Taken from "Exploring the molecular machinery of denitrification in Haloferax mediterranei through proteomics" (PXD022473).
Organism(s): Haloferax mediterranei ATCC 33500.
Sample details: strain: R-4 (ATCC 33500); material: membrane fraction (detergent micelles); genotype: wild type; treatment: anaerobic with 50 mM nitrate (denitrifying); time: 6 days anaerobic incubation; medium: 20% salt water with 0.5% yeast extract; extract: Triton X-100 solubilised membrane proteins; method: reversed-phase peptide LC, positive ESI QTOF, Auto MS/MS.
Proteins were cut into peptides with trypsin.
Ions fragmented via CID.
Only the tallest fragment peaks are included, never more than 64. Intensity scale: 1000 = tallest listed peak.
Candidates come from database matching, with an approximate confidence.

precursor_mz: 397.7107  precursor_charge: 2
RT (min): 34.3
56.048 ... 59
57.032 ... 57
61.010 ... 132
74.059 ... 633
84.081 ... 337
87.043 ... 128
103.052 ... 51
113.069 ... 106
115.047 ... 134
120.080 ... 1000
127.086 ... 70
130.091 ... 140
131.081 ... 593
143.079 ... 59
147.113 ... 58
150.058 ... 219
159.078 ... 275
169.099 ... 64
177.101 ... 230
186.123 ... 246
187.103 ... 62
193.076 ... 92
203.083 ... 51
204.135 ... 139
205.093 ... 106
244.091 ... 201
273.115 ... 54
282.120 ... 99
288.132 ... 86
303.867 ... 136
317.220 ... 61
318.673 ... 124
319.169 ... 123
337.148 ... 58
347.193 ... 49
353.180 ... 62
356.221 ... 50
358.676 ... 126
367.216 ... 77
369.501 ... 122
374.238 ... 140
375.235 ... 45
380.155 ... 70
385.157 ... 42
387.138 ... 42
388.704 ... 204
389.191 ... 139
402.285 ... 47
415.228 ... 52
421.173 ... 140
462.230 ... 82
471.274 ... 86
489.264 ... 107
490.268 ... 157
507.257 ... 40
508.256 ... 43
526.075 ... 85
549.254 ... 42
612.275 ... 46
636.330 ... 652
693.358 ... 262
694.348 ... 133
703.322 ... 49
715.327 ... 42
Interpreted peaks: 147.113: y1, 204.135: y2, 317.220: y3, 374.238: y4, 489.264: y5, 636.330: y6, 318.673: y6^2, 693.358: y7, 159.078: b2, 421.173: b4, 186.123: y2-H2O, 288.132: b3-H2O, 74.059: a1, 131.081: a2, 388.704: parent-H2O^2, 389.191: parent-NH3^2, 84.081: immonium K-NH3, 120.080: immonium F
Peptide candidates:
1. TGFDGLGK [90%]
PTMs: none; Monoisotopic mass: 793.3970 Da; Cleavages seen: 7 of 7; From protein: OsmC family peroxiredoxin (HFX_1353, I3R4A4); Position in protein: 60-67; Organism: Haloferax mediterranei; Stretches of unproven order: none